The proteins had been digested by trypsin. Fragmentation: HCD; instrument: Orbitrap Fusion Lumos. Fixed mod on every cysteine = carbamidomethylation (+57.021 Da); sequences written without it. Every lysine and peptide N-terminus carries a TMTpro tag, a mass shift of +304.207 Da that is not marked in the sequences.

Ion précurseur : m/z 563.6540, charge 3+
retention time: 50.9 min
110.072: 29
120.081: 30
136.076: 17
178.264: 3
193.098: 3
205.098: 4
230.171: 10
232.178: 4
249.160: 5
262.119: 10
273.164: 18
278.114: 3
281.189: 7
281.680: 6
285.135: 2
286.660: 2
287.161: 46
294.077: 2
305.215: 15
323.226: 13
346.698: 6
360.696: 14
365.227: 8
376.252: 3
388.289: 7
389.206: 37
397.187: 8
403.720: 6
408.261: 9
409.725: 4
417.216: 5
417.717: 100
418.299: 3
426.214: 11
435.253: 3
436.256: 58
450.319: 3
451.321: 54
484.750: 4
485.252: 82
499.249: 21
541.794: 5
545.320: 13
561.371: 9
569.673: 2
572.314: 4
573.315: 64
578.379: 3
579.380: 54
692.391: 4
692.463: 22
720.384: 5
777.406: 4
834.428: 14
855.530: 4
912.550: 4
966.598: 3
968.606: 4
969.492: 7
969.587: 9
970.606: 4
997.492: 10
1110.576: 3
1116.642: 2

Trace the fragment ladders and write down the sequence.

Precursor neutral mass is 1687.940 Da (m/z 563.6540, charge state 3+).

y series, reading in from the C-terminus, initial value water plus a proton (19.018):
y1 451.321: +432.303 = K(+304.21)
y2 579.380: +128.059 = Q
y3 692.463: +113.083 = L/I
y4 855.530: +163.067 = Y
y5 912.550: +57.020 = G
y7 1116.642: +204.092 = a gap that could be F + G
Between the last y ion and the whole peptide (MH+): 572.31 = a gap that could be H + M, after taking off the terminal +304.21

We read the b series from the N-terminus, starting from a proton (1.007):
b1 436.256: +435.249 = M with the terminal +304.21
b2 573.315: +137.059 = H
b3 720.384: +147.069 = F
b4 777.406: +57.022 = G
b5 834.428: +57.022 = G
b6 997.492: +163.064 = Y
b7 1110.576: +113.084 = L/I
The last b ion falls 560.36 short of MH+ minus water, which corresponds to a gap that could be K(+304.21) + Q

The matched peptide reads MHFGGYIQK and has a calculated mass of 1687.937 Da. Caveat: nothing in these steps tells L from I.

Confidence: 99%
Assigned peaks:
* 110.072 = imm H
* 120.081 = imm F
* 136.076 = imm Y
* 205.098 = internal-FG
* 262.119 = internal-FGG
* 278.114 = internal-GGY
* 281.680 = y_2-NH3++
* 285.135 = internal-HF
* 287.161 = b_2++
* 305.215 = intact tag
* 360.696 = b_3++
* 389.206 = b_4++
* 408.261 = a_1
* 417.717 = b_5++
* 436.256 = b_1
* 451.321 = y_1
* 499.249 = b_6++
* 545.320 = a_2
* 561.371 = y_2-H2O
* 573.315 = b_2
* 579.380 = y_2
* 692.391 = a_3
* 692.463 = y_3
* 720.384 = b_3
* 777.406 = b_4
* 834.428 = b_5
* 855.530 = y_4
* 912.550 = y_5
* 969.492 = a_6
* 997.492 = b_6
* 1110.576 = b_7
* 1116.642 = y_7